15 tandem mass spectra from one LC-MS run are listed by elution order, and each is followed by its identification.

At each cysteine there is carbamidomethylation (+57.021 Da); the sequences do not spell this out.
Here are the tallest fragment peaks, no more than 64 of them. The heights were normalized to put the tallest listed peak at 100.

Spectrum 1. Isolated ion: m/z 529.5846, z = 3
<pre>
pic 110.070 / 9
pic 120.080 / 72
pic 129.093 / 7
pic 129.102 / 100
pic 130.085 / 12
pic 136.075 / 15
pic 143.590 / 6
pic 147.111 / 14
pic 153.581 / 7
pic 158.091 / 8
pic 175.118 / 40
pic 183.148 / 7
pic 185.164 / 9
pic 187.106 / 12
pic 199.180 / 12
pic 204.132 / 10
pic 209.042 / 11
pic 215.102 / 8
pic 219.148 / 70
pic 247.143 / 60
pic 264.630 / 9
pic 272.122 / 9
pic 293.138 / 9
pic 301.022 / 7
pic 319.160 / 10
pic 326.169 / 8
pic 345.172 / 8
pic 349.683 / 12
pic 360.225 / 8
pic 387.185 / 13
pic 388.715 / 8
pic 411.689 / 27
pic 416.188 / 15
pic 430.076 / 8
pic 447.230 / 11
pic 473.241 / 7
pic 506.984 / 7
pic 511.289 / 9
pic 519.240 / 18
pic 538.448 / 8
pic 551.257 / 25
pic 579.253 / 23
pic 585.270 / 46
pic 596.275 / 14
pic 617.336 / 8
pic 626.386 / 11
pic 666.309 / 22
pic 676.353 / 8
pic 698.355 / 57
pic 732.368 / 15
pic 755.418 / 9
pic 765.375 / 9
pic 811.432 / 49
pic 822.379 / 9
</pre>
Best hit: DRGSYKDVFDQEK - very high
Theoretical neutral mass: 1585.7372 Da
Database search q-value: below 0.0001
Stretches of unproven order: D1-S4, K6-D7, D10-E12
Fragment matches:
120.080,imm F
129.102,y1-H2O
130.085,y1-NH3
136.075,imm Y
147.111,y1
345.172,b6-H2O++
387.185,y3-NH3
411.689,b7++
416.188,b4
519.240,y4
551.257,a5
579.253,b5
666.309,y5
765.375,y6
822.379,b7

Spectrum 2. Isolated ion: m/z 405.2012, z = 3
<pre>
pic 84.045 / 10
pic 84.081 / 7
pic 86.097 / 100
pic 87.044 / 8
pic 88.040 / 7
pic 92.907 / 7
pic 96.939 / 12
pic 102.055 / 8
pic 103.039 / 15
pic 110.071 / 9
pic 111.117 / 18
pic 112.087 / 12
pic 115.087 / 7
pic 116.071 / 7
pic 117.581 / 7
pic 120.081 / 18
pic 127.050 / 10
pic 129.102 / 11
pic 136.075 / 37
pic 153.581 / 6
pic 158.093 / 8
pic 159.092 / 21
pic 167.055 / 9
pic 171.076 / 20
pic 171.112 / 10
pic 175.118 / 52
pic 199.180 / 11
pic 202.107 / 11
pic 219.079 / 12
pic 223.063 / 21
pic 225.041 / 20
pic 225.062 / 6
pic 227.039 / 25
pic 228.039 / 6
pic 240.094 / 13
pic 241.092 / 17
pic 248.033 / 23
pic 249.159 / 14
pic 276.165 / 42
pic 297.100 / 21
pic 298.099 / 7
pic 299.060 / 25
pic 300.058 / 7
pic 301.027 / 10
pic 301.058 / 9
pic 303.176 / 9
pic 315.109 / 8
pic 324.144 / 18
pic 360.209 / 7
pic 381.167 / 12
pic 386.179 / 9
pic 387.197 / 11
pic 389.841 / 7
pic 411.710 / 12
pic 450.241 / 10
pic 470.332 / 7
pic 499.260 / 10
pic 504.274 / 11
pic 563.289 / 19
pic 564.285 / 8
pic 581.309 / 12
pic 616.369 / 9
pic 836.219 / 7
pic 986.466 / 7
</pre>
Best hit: WHGLTDVETR - very high
Theoretical neutral mass: 1212.5887 Da
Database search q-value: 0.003
Stretches of unproven order: W1-H2, L4-D6, V7-E8
Fragment matches:
84.045,imm E-H2O
86.097,imm L/I
88.040,imm D
102.055,imm E
110.071,imm H
112.087,imm R-NH3
158.093,y1-NH3
159.092,imm W
175.118,y1
276.165,y2
324.144,b2
381.167,b3
387.197,y3-H2O
504.274,y4

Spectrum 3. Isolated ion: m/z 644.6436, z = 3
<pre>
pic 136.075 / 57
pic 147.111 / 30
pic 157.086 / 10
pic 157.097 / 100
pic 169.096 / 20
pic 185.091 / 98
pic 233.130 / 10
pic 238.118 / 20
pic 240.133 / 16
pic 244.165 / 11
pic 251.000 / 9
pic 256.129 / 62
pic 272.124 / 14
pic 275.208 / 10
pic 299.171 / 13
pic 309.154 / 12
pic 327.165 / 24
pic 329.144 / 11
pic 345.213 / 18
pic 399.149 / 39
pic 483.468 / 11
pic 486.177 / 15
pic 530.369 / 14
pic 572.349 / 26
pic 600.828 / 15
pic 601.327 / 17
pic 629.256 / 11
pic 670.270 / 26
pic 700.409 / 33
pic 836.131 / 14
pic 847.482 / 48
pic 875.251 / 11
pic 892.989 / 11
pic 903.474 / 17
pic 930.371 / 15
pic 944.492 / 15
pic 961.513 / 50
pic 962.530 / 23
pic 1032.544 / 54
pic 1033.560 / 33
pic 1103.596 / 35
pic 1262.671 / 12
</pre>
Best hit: SPSPDADPYVEEGDVVKK - high
Theoretical neutral mass: 1930.9160 Da
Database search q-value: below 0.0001
Stretches of unproven order: S1-P2, P4-D7, P8-Y9, E11-V16
Fragment matches:
136.075,imm Y
147.111,y1
157.097,a2
185.091,b2
272.124,b3
275.208,y2
399.149,internal PDAD
670.270,b7
903.474,y8
930.371,b9
1262.671,y11

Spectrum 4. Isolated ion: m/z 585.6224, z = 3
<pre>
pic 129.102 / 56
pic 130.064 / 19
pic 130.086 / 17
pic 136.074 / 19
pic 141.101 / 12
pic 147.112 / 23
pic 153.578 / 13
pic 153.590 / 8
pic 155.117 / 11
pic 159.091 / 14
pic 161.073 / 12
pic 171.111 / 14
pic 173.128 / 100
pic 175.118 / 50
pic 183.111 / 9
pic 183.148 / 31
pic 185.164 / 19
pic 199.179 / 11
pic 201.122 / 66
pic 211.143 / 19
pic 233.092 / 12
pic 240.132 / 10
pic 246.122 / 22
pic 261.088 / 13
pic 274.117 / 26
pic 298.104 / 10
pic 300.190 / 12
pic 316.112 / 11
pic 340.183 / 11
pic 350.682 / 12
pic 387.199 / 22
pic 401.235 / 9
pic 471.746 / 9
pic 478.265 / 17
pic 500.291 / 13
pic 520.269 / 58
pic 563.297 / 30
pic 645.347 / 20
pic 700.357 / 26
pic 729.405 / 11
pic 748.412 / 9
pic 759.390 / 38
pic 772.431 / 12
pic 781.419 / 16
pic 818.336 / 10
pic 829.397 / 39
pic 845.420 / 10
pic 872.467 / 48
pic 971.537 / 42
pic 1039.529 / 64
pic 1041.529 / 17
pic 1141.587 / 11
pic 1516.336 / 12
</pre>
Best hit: LGMEEGVPIEHGMVTR - high
Theoretical neutral mass: 1753.8491 Da
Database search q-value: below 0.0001
Stretches of unproven order: L1-G2, M3-V7, G12-T15
Fragment matches:
171.111,b2
175.118,y1
298.104,internal EEG-H2O
316.112,internal EEG
350.682,y6++
471.746,y8++
520.269,y9++
563.297,y5
700.357,y6
829.397,y7
1039.529,y9

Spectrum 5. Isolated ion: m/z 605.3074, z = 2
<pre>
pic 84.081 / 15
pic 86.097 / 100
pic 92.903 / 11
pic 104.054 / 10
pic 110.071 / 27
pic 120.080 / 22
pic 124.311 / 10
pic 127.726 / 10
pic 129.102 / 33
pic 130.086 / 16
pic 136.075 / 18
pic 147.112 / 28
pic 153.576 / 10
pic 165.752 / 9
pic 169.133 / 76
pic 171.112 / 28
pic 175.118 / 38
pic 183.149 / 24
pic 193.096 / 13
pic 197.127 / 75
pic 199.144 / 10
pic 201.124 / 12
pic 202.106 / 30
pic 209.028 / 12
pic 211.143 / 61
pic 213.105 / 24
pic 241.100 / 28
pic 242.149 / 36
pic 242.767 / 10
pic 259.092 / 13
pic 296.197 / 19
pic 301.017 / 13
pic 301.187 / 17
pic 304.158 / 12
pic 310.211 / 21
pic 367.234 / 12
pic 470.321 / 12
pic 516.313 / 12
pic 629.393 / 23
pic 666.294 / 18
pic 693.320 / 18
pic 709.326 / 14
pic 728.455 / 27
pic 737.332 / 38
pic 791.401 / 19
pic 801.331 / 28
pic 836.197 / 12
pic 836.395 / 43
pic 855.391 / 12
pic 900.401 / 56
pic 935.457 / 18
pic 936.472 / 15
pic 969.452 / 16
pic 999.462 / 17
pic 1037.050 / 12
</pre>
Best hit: LPVVAM[+15.9949]FTCR - high
Theoretical neutral mass: 1208.6046 Da
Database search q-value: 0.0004
Stretches of unproven order: L1-P2, A5-C9
Fragment matches:
86.097,imm L/I
104.054,imm M
120.080,imm F
175.118,y1
183.149,a2
211.143,b2
296.197,internal PVV
310.211,b3
367.234,internal PVVA
666.294,y5-CH4SO
737.332,y6-CH4SO
801.331,y6
900.401,y7
999.462,y8

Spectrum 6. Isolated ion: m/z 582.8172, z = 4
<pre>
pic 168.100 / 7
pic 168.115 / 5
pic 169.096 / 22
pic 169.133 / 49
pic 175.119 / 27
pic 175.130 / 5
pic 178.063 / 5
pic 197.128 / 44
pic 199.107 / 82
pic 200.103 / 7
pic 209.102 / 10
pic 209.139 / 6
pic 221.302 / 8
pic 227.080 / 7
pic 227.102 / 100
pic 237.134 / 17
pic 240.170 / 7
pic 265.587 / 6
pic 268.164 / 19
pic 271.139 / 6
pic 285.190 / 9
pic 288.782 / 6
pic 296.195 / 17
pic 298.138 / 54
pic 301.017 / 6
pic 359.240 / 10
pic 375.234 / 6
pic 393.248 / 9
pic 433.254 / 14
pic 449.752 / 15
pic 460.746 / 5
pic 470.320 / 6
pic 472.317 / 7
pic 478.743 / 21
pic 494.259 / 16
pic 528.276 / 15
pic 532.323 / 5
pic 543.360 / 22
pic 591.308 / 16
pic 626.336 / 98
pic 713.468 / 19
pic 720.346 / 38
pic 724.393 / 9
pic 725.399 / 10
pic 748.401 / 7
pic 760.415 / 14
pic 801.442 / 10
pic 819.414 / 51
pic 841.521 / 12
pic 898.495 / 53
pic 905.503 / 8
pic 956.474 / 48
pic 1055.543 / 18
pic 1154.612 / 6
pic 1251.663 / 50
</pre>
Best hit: AGAIAHGVAPHDDFKQGLALALR - high
Theoretical neutral mass: 2327.2498 Da
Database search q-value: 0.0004
Stretches of unproven order: A1-A3, I4-A9, P10-K15, G17-L18, A21-L22
Fragment matches:
175.119,y1
200.103,b3
359.240,y3
472.317,y4
543.360,y5
713.468,y7
748.401,b9
841.521,y8

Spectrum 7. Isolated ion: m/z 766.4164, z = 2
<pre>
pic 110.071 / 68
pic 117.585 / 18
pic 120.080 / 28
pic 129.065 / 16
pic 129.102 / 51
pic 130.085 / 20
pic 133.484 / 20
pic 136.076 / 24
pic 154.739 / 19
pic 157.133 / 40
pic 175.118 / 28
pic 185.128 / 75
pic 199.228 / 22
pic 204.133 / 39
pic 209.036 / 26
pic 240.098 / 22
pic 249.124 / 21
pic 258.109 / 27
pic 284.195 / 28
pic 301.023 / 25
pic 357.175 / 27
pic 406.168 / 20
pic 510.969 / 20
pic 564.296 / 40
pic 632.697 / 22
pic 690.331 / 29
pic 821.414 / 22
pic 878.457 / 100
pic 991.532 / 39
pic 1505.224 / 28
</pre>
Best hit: ALVEQLGGTVSSSVGK - high
Theoretical neutral mass: 1530.8253 Da
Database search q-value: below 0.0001
Stretches of unproven order: A1-L2, E4-Q5, G7-V10, S11-V14, G15-K16
Fragment matches:
129.102,y1-H2O
130.085,y1-NH3
157.133,a2
185.128,b2
204.133,y2
284.195,b3
357.175,internal VEQ
564.296,y6
878.457,y10
991.532,y11

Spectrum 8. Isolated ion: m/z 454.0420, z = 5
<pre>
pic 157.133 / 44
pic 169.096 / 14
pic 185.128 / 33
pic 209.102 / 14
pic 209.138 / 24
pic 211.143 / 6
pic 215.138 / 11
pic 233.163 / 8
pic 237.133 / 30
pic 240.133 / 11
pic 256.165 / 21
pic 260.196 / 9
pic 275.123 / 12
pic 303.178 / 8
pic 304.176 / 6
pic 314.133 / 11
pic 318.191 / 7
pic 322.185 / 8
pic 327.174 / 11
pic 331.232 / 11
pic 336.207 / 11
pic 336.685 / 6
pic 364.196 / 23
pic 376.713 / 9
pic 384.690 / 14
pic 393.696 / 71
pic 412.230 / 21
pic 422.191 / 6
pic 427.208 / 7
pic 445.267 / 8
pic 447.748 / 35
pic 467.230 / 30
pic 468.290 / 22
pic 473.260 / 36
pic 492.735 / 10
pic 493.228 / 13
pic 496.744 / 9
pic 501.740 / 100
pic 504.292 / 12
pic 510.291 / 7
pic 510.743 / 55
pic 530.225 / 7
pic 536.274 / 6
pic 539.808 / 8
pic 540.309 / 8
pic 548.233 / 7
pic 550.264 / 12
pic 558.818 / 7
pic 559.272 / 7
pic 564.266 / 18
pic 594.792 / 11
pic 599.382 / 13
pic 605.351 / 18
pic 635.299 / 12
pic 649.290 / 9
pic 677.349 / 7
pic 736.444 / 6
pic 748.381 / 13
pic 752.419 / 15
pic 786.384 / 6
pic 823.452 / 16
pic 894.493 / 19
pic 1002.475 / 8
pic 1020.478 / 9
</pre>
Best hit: HVVHPTDFSPAALAAFHHALK - very high
Theoretical neutral mass: 2265.1807 Da
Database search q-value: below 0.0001
Stretches of unproven order: H1-V2, V3-H4, P5-D7, L20-K21
Fragment matches:
157.133,internal AL-CO
169.096,internal PA
185.128,internal AL
209.102,internal HA
209.138,a2
237.133,b2
240.133,internal PAA
256.165,internal AAL
260.196,y2
275.123,internal HH
303.178,y5++
314.133,internal PTD
318.191,b3-H2O
322.185,internal HAL
327.174,b6-H2O++
331.232,y3
376.713,y6++
384.690,b7-H2O++
393.696,b7++
412.230,y7++
422.191,internal FHH
427.208,internal AAFH
445.267,a4
447.748,y8++
467.230,b8++
468.290,y4
473.260,b4
493.228,internal AFHH
501.740,b9-H2O++
504.292,y9++
510.743,b9++
539.808,y10++
540.309,y10++ isotope
548.233,internal PTDFS
550.264,b10-H2O++
559.272,b10++
594.792,b11++
605.351,y5
677.349,y19+++
752.419,y6
786.384,b7
823.452,y7
894.493,y8
1002.475,b9-H2O
1020.478,b9

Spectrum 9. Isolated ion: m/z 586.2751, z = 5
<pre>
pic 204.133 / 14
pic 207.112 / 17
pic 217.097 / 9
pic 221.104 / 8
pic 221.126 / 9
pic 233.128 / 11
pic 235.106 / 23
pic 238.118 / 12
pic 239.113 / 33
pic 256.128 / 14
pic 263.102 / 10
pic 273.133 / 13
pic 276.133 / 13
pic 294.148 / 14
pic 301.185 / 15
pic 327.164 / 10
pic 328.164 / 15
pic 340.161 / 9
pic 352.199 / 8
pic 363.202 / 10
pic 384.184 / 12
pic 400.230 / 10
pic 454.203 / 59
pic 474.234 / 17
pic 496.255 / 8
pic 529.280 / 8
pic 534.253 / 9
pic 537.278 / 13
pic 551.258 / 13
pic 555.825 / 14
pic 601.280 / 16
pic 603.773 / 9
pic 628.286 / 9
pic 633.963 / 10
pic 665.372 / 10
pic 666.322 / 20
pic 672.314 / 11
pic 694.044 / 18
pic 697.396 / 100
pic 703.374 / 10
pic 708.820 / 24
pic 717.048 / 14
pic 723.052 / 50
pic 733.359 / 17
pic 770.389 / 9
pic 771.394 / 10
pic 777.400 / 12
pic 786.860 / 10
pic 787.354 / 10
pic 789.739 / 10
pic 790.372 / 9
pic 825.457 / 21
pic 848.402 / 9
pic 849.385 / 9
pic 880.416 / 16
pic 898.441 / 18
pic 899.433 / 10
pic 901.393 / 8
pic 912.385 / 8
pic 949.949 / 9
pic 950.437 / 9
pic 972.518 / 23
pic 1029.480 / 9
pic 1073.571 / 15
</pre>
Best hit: THTNPLSFMPSAAGVGSAAAFGHSAEHM[+15.9949]K - high
Theoretical neutral mass: 2926.3490 Da
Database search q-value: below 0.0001
Stretches of unproven order: T1-H2, L6-F8, P10-A13, G14-V15, G16-A18, A20-H27, M28-K29
Fragment matches:
221.104,b2-H2O
238.118,internal PSA-H2O
239.113,b2
256.128,internal PSA
276.133,b5++
294.148,y2
327.164,internal PSAA
340.161,b3
454.203,b4
496.255,y4-CH4SO
551.258,b5
601.280,y11++
628.286,y12-NH3++
708.820,y14++
733.359,b7-H2O
786.860,y16++
848.402,y8-CH4SO
849.385,y18-NH3++
898.441,b8
899.433,b19++
949.949,y20++
1029.480,b9

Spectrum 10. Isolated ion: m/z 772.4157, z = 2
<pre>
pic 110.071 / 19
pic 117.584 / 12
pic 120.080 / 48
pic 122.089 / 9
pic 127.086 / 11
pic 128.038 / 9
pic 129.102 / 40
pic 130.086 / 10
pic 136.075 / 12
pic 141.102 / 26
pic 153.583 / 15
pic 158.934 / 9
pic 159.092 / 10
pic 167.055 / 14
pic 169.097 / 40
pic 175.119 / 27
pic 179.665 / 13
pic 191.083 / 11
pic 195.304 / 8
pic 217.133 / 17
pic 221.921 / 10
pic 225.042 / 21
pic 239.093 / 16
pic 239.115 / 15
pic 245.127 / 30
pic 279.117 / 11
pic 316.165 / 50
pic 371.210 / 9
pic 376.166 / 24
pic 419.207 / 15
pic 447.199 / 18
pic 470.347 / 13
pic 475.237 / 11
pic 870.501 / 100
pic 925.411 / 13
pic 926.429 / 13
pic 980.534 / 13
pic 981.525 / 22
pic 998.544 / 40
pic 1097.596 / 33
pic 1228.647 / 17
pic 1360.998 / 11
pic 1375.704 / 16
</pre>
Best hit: APFMVQPVIVGTER - high
Theoretical neutral mass: 1542.8228 Da
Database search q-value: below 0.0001
Stretches of unproven order: A1-P2, M4-Q6, P7-E13
Fragment matches:
120.080,imm F
141.102,a2
169.097,b2
175.119,y1
217.133,internal PF-CO
245.127,internal PF
279.117,internal FM
316.165,b3
376.166,internal PFM
475.237,internal PFMV
870.501,y8
981.525,y9-NH3

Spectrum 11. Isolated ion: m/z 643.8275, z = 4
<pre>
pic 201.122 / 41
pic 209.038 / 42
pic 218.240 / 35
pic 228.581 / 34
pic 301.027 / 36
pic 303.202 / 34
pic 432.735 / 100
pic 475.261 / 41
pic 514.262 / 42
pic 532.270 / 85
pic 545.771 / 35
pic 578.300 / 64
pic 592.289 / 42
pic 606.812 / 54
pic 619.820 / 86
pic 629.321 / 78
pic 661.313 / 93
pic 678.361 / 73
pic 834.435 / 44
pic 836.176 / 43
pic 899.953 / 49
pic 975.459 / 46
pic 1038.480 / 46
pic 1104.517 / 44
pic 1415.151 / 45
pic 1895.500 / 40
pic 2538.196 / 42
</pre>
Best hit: RPRPLEDYQTVLESNLEEIDR - high
Theoretical neutral mass: 2571.2929 Da
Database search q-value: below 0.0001
Stretches of unproven order: R1-D7, T10-V11, S14-N15, E18-R21
Fragment matches:
201.122,internal TV
432.735,b7++
514.262,b8++
532.270,y4
578.300,b9++
619.820,b10-H2O++
661.313,y5
678.361,b11++
834.435,b14-NH3++
899.953,b15++
975.459,y8
1104.517,y9

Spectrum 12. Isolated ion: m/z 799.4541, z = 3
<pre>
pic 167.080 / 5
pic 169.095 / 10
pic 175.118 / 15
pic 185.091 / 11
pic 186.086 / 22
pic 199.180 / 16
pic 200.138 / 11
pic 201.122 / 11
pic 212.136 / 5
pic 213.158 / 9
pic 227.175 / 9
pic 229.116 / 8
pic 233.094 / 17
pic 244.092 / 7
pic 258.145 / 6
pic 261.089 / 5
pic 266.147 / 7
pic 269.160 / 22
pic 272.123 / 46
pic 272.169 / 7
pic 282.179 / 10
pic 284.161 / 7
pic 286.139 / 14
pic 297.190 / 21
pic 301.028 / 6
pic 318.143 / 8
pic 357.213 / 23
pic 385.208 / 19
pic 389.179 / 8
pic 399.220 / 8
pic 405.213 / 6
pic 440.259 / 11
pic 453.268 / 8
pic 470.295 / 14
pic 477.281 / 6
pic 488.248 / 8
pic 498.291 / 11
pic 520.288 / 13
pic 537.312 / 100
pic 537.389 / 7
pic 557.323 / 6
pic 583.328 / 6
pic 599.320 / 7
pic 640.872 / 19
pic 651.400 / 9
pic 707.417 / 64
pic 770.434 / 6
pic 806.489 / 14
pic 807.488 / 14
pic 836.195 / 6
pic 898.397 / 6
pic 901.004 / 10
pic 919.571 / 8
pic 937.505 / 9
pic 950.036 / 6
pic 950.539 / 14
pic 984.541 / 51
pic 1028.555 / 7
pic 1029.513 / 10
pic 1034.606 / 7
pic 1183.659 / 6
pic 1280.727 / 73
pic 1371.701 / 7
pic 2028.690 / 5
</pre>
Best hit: VGDLIVAFSTIPAKPTVGENVLR - high
Theoretical neutral mass: 2395.3475 Da
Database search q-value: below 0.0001
Stretches of unproven order: V1-D3, V6-I11, A13-K14, P15-L22
Fragment matches:
175.118,y1
258.145,internal TVG
272.123,b3
282.179,internal IPA
286.139,internal GDL
297.190,internal PAK
357.213,a4
385.208,b4
399.220,internal GDLI
405.213,internal VAFS
470.295,a5
498.291,b5
583.328,y11-H2O++
640.872,y12++
950.036,y18++
950.539,y18++ isotope
984.541,y9
1183.659,y11
1280.727,y12
Probably mixed in: EMANDNKLLGQFDLVGIPPAPR [z=3] - b2 261.089, y2 272.169, y4 440.259, y5 537.312, y7 707.417, y8 806.489, y9 919.571

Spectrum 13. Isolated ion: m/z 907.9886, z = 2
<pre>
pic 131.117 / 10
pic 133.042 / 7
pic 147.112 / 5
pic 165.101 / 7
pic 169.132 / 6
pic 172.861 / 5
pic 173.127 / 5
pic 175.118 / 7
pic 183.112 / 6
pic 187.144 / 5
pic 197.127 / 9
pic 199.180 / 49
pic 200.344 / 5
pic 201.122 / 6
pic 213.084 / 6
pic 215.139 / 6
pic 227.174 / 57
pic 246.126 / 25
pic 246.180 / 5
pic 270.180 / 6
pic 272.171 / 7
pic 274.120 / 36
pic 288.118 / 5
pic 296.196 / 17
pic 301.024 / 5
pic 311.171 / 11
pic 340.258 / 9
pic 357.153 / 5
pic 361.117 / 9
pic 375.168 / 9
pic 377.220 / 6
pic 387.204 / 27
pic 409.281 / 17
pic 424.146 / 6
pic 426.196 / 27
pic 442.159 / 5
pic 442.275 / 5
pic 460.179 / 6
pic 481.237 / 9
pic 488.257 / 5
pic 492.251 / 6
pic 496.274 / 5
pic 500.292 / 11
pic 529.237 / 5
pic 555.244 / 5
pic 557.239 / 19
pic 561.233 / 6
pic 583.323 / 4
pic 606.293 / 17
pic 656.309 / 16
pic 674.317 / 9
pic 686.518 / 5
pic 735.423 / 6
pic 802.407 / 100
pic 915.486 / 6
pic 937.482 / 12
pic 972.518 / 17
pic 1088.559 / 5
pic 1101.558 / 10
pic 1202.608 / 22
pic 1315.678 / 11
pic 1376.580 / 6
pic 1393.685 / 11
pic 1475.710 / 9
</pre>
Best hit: LIICITEGIPVNDMVK - very high
Theoretical neutral mass: 1813.9682 Da
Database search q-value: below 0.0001
Stretches of unproven order: P10-V11
Fragment matches:
133.042,imm C(cam)
147.112,y1
169.132,internal PV-CO
187.144,internal IT-CO
197.127,internal PV
199.180,a2
215.139,internal IT
227.174,b2
246.126,internal IC-CO
246.180,y2
274.120,internal IC
288.118,internal TEG
311.171,internal PVN
340.258,b3
361.117,internal NDM
375.168,internal CIT
377.220,y3
387.204,internal IIC
426.196,internal PVND
492.251,y4
500.292,b4
557.239,internal PVNDM
606.293,y5
656.309,internal PVNDMV
802.407,y7
915.486,y8
972.518,y9
1101.558,y10
1202.608,y11
1315.678,y12
1475.710,y13

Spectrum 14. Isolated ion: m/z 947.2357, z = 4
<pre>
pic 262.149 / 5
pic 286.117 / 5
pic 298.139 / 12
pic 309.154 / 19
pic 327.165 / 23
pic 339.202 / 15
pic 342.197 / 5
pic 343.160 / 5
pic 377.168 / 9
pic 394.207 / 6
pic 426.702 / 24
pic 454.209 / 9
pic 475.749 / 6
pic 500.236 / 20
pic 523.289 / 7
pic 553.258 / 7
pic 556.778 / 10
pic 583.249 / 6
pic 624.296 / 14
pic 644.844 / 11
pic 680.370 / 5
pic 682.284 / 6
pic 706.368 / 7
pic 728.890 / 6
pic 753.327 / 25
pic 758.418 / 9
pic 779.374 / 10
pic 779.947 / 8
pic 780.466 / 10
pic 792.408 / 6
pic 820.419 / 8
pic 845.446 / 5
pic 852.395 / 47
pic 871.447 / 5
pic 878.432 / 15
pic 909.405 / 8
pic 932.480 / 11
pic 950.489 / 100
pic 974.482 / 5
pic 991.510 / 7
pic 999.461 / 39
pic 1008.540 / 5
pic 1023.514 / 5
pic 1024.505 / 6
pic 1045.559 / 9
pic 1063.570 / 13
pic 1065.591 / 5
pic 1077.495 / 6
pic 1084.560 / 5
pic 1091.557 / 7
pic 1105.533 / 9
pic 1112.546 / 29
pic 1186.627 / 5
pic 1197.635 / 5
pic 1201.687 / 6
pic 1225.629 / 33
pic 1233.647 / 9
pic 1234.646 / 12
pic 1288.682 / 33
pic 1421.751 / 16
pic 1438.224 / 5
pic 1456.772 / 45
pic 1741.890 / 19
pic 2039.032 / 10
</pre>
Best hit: HGFPGDAAVFLLPVPTQPEAPGMPAPQIPFTTEISR - high
Theoretical neutral mass: 3784.9287 Da
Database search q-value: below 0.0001
Stretches of unproven order: H1-A7, P13-V14, P15-Q17, P18-A20, P21-M23, P26-Q27, P29-F30, T31-I34, S35-R36
Fragment matches:
262.149,y2
298.139,internal PEA
309.154,internal PTQ-H2O
327.165,internal PTQ
339.202,internal PQI
377.168,b8++
394.207,internal PAPQ
426.702,b9++
454.209,internal PGMPA
475.749,y8++
500.236,b10++
523.289,y9-H2O++
553.258,internal PTQPE
556.778,b11++
583.249,internal PEAPGM
624.296,internal PTQPEA
644.844,y11++
680.370,y12++
682.284,b7
706.368,y6
728.890,y13++
753.327,b8
852.395,b9
871.447,y16++
932.480,y8-H2O
950.489,y8
999.461,b10
1045.559,y9-H2O
1063.570,y9
1112.546,b11
1197.635,a12
1225.629,b12
1288.682,y11
1421.751,b14
1456.772,y13
1741.890,y16
2039.032,y19

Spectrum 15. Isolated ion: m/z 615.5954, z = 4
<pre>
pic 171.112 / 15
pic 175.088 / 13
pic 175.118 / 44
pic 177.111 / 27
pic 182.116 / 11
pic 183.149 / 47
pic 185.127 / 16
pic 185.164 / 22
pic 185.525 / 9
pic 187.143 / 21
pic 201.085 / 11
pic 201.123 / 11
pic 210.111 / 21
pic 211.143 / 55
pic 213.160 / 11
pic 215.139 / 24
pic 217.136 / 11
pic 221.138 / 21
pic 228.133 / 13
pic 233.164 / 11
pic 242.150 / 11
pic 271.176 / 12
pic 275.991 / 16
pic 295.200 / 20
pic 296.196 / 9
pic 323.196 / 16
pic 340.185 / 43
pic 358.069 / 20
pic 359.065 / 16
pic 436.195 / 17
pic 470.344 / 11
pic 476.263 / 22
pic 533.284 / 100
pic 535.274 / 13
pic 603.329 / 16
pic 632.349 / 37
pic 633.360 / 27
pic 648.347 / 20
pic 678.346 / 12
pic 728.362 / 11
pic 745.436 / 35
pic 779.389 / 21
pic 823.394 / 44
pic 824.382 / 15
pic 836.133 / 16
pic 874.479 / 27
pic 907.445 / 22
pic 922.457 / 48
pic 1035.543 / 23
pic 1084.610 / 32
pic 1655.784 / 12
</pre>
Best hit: TVGHADLEVLLGAVPLELVGGMIR - very high
Theoretical neutral mass: 2458.3618 Da
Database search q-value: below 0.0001
Stretches of unproven order: T1-V2, G3-E8, L11-G12, A13-V14, P15-L16, G21-I23
Fragment matches:
175.118,y1
201.123,b2
228.133,internal GAV
242.150,internal LGA
271.176,y2-NH3
340.185,internal PLE
476.263,y4
533.284,y5
603.329,b12++
632.349,y6
745.436,y7
823.394,b8
874.479,y8
922.457,b9
1035.543,b10
1084.610,y10

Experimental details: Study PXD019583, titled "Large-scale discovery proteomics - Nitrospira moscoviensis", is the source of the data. Species sampled: Nitrospira moscoviensis. Conditions of this sample: run type: fraction series; strain: M-1; genome: NZ_CP011801.1; material: cells; medium: NOB mineral salts medium with nitrite; setting: membrane bioreactor, steady state; extract: soluble protein fraction, high pH reversed-phase fractionated; fraction: high pH fraction 8. The proteins underwent trypsin digestion. The experiment used Q Exactive as its mass spectrometer.